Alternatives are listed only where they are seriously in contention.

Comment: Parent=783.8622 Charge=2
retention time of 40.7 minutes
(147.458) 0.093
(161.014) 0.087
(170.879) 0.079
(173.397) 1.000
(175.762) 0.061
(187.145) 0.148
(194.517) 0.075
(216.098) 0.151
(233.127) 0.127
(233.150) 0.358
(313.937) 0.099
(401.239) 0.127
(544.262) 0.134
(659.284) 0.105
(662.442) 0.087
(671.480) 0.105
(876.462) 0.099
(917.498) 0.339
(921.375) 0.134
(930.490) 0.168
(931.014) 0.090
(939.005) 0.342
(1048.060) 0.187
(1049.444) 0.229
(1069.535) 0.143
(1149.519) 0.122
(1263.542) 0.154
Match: ITDVDDFDQVDATL
Match probability: 0.90
Modified residues: none; Chemical formula: C67H103N15O28; Error: +0.1 ppm; Share of listed intensity explained: 23%; Bonds covered: 5 of 13; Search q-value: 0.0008; Species: Ferrimicrobium acidiphilum; Observed mass: 1565.710 Da; Termini: one end was not made by the enzyme
Identified fragments:
- y2, 233.15
- b5, 544.26
- b6, 659.28
- b9, 1049.44
- b11, 1263.54
- a2, 187.15

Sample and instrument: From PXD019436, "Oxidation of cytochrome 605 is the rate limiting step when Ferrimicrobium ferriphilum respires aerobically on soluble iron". The material is from Ferrimicrobium acidiphilum DSM 19497. The sample: run type: fraction series; strain: DSM 19497; material: cells; fraction: basic reverse phase fraction 04. Protease for the digest: trypsin. Measured on Orbitrap Fusion (HCD).